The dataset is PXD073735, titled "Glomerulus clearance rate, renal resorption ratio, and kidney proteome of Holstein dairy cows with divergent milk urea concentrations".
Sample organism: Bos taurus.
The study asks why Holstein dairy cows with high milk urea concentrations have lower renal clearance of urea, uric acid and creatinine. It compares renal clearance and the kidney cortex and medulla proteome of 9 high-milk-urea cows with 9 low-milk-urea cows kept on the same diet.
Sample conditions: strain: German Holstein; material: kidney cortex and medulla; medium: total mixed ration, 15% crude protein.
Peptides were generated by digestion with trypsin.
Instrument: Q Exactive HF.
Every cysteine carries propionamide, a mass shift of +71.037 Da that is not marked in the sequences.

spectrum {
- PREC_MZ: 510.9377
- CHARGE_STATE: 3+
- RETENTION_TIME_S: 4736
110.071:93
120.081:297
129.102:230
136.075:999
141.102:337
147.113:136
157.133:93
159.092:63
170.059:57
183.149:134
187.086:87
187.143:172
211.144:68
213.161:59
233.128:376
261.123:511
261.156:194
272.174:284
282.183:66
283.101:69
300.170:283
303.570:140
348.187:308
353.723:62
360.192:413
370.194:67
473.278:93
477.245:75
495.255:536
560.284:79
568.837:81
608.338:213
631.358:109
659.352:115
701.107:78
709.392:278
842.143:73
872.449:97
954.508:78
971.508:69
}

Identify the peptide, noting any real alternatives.
IWPYVYTLFSNK
Probability correct: 0.99

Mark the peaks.
y1 (147.113), y2 (261.156), y3 (348.187), y4 (495.255), y5 (608.338), y6 (709.392), y7 (872.449), y8 (971.508), b2 (300.170), b4 (560.284), b5 (659.352), y1-18 (129.102), y4-18 (477.245), a2 (272.174), a5 (631.358), internal-PY-28 (233.128), internal-PY (261.123), internal-PYV (360.192), immonium F (120.081), immonium Y (136.075), immonium W (159.092)

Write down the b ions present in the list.
b2, b4 and b5.

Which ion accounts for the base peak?
The ion immonium Y gives the peak at m/z 136.075; it corresponds to the immonium ion of tyrosine.

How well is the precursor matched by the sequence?
theoretical_mz=510.9379; error=-0.4 ppm.

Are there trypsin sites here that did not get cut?
Missed sites: 0.